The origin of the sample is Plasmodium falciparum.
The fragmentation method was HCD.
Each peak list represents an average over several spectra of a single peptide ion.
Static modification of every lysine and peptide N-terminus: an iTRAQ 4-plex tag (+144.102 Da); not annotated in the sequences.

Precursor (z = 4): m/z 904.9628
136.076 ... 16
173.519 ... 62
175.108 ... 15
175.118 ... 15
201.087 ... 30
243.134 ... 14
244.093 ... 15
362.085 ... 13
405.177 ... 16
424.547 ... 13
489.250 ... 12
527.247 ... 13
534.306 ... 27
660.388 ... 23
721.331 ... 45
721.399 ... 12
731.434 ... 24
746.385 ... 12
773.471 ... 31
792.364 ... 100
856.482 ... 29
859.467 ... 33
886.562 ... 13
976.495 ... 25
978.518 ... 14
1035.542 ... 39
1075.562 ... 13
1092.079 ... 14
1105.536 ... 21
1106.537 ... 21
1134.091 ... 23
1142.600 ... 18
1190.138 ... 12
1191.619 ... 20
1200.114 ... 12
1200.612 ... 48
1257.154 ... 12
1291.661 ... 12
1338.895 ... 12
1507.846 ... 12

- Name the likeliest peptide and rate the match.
  QAFDDAIAELDTLNEDSYKDSTLIMQLLR
Probability correct: 99%

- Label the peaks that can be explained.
  136.076 imm. Y, 175.118 y_1, 201.087 AE internal, 243.134 EL internal, 244.093 NE internal, 660.388 y_5, 721.331 b_5, 731.434 y_11^2, 773.471 y_6, 792.364 b_6, 856.482 y_13^2, 886.562 y_7, 976.495 b_8, 978.518 y_15^2, 1035.542 y_16^2, 1092.079 y_17^2, 1105.536 b_9, 1106.537 b_9 13C, 1134.091 y_18-NH3^2, 1142.600 y_18^2, 1191.619 y_19-NH3^2, 1200.114 y_19^2, 1200.612 b_10-H2O

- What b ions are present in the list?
  b5, b6, b8 and b9.

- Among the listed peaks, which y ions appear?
  y1, y5, y6, y7, y11, y13, y15, y16, y17, y18 and y19.

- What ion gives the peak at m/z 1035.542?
  What appears at m/z 1035.542 is y_16^2, namely the last 16 residues (NEDSYKDSTLIMQLLR), charge 2+.